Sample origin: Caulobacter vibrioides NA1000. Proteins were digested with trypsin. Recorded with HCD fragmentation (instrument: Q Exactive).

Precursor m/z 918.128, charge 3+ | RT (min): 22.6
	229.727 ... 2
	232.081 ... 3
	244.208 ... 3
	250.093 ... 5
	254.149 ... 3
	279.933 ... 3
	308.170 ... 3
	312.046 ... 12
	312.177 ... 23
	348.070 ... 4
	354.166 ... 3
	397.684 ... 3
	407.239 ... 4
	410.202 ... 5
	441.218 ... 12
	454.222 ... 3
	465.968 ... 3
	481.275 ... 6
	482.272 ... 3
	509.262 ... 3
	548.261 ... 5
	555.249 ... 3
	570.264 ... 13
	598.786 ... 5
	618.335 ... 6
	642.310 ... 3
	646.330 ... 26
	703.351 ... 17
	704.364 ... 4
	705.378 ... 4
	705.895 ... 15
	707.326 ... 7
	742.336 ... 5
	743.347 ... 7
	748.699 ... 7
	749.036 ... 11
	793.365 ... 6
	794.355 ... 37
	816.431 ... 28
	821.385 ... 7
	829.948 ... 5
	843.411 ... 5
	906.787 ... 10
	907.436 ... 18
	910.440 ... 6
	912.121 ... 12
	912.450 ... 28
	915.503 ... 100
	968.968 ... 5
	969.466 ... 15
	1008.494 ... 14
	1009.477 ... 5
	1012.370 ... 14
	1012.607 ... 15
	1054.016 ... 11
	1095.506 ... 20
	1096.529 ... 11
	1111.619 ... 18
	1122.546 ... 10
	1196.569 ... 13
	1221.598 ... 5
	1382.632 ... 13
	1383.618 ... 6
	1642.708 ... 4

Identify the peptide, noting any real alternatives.
#1 (-17.03)-QIAGGVHGLVPVGTTGETSTLSHEEHR (near certain)

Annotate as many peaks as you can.
254.149 (internal PVG) | 308.170 (internal HGL) | 312.177 (y2) | 354.166 (y5(2+)) | 397.684 (y6(2+)) | 407.239 (internal VHGL) | 410.202 (b5) | 441.218 (y3) | 454.222 (y7(2+)) | 481.275 (a6) | 509.262 (b6) | 548.261 (y9(2+)) | 570.264 (y4) | 598.786 (y10(2+)) | 618.335 (a7) | 646.330 (b7) | 703.351 (b8) | 705.378 (b16-H2O(2+)) | 707.326 (y5) | 742.336 (y13(2+)) | 794.355 (y6) | 816.431 (b9) | 821.385 (y15(2+)) | 907.436 (y7) | 910.440 (y17-H2O(2+)) | 912.121 (precursor-H2O(3+)) | 912.450 (precursor-NH3(3+)) | 915.503 (b10) | 968.968 (y18(2+)) | 1008.494 (y8) | 1054.016 (y20(2+)) | 1095.506 (y9) | 1111.619 (b12) | 1122.546 (y21(2+)) | 1196.569 (y10) | 1382.632 (y12)

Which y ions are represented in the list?
y2, y3, y4, y5, y6, y7, y8, y9, y10, y12, y13, y15, y18, y20 and y21.